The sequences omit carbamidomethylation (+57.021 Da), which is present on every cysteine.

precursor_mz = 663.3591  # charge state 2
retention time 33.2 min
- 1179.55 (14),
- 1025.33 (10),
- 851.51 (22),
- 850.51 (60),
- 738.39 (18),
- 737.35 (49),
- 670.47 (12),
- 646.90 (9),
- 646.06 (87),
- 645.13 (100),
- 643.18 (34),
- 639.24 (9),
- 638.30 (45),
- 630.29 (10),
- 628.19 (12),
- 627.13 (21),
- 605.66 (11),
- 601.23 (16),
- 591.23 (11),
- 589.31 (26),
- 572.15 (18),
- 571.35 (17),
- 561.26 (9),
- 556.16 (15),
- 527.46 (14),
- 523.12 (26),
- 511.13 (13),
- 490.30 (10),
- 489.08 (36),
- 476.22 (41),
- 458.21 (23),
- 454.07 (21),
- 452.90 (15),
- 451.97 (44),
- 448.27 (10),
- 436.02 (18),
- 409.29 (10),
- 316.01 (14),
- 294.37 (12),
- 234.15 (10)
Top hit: GAFTVLVDNYVK
Reliability: 99%
Runners-up: none found
PTMs: none | Explained intensity: 39% | Backbone bonds with an ion: 6 of 11 | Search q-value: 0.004 | Protein: Isoleucine--tRNA ligase, cytoplasmic (IARS1, P41252) | Organism: Homo sapiens | Termini: one end was not made by the enzyme
Ions assigned:
m/z 850.51: y7
m/z 737.35: y6
m/z 638.30: y5
m/z 476.22: b5
m/z 589.31: b6
m/z 523.12: y4
m/z 458.21: b5-H2O
m/z 851.51: y7 iso1
m/z 738.39: y6 iso1
m/z 571.35: b6-H2O
m/z 1179.55: b11
m/z 409.29: y3
m/z 448.27: a5
m/z 639.24: y5 iso1

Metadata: The sample was obtained from Homo sapiens. Experimental condition: strain: HEK293T; material: cells (anti-Flag affinity purification eluate); treatment: bait: Flag-tagged IARS1 construct; extract: anti-Flag immunoprecipitation, in-gel trypsin digest. Proteolysis: trypsin. The instrument used was Orbitrap Fusion Lumos. Low-resolution MS/MS; allow 0.5 m/z on fragment masses.